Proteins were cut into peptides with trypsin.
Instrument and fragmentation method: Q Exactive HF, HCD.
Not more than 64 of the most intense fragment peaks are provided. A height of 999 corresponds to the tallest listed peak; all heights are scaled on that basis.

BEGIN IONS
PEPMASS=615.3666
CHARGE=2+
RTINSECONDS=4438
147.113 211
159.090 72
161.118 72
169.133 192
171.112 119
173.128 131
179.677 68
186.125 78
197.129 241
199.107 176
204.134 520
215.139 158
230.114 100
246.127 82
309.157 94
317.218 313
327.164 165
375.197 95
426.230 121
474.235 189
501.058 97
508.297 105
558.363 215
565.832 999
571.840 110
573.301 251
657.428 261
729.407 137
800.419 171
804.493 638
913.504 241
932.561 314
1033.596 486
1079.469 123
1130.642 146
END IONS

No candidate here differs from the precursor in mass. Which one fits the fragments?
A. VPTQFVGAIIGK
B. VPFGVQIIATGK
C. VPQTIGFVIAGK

Candidate A.

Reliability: secure, 99%
Annotation: y11^2 at 565.832 | y8 at 804.493 | y2 at 204.134 | y10 at 1033.596 | y9 at 932.561 | y3 at 317.218 | y7 at 657.428 | b5 at 573.301 | b9 at 913.504 | b2 at 197.129 | y6 at 558.363 | y1 at 147.113 | a2 at 169.133 | int. PTQF at 474.235 | int. PT at 199.107 | b8 at 800.419 | int. PTQ at 327.164 | y11 at 1130.642 | b7 at 729.407 | b4 at 426.230 | int. IG at 171.112 | y10-H2O^2 at 508.297 | int. TQ at 230.114 | int. PTQ-H2O at 309.157 | y2-H2O at 186.125